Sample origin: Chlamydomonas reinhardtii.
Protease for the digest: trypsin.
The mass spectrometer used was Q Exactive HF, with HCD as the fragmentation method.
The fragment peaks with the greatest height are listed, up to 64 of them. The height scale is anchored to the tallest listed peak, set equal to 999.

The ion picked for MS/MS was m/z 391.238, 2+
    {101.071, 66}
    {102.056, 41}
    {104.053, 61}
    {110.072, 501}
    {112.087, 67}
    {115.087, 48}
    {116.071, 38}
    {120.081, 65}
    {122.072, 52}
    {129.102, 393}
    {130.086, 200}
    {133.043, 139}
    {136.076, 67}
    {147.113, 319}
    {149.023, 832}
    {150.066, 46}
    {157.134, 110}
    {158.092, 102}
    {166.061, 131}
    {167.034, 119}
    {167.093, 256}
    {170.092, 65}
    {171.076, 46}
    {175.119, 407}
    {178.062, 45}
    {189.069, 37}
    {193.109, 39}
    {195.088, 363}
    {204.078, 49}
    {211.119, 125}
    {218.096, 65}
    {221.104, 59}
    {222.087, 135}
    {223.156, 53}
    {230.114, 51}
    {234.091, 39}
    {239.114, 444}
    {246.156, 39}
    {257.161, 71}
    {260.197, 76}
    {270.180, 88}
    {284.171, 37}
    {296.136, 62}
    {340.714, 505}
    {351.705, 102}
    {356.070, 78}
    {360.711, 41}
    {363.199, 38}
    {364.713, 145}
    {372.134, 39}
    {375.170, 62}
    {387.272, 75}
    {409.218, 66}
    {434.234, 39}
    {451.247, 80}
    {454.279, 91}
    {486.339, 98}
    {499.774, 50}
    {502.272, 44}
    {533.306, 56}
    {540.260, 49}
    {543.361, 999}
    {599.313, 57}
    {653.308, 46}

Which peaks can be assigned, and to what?
immonium H = 110.072; immonium R-NH3 = 112.087; y1-NH3 = 158.092; y1 = 175.119; a2 = 211.119; b2-H2O = 221.104; b2 = 239.114; y2-NH3 = 257.161; internal GVL = 270.180; b3 = 296.136; y6++ = 340.714; y3 = 387.272; y4 = 486.339; y5 = 543.361

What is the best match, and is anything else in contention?
THGVLVR
ID confidence: very strong

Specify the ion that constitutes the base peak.
That's y5 at m/z 543.361, in other words the last 5 residues (GVLVR), charge 1+.

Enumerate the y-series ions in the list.
y1, y3, y4, y5 and y6.